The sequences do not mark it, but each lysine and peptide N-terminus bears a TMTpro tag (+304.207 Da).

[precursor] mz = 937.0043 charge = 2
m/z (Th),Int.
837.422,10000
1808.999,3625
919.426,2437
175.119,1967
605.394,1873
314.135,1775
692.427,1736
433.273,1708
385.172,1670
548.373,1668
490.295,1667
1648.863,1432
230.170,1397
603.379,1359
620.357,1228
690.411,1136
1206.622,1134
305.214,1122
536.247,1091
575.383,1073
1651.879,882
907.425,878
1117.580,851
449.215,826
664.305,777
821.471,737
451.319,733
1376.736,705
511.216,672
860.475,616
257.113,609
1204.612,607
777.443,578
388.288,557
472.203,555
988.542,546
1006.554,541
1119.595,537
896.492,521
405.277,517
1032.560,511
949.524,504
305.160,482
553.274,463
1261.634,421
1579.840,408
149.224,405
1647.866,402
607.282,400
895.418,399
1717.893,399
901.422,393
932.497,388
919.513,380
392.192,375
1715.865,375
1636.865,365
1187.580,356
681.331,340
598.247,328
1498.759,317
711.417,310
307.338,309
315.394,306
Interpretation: QGISSM[+15.9949]QESGPK - 99%
Elemental formula: C66[13C]14H135N17[15N]4O27S
Calculated monoisotopic mass: 1871.9908 Da
Cleavages seen: 11 of 11
Protein's organism: Mus musculus
Neutral mass: 1871.994 Da
Residues the ladder does not order: none
Interpreted peaks: 451.319 is y1 | 548.373 is y2 | 605.394 is y3 | 692.427 is y4 | 821.471 is y5 | 949.524 is y6 | 433.273 is b1 | 490.295 is b2 | 603.379 is b3 | 690.411 is b4 | 777.443 is b5 | 932.497 is y6-NH3 | 1032.560 is y7-CH4SO | 1119.595 is y8-CH4SO | 1206.622 is y9-CH4SO | 1376.736 is y11-CH4SO | 860.475 is b6-CH4SO | 988.542 is b7-CH4SO | 1117.580 is b8-CH4SO | 1204.612 is b9-CH4SO | 1261.634 is b10-CH4SO | 405.277 is a1 | 575.383 is a3 | 305.214 is intact tag

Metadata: Derived from Mus musculus. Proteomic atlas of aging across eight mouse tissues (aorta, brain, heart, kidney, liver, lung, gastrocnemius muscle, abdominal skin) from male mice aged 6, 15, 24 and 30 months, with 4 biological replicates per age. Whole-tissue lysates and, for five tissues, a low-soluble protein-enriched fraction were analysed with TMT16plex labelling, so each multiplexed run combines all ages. Proteins were digested with trypsin. The measurements were made on Orbitrap Fusion Lumos.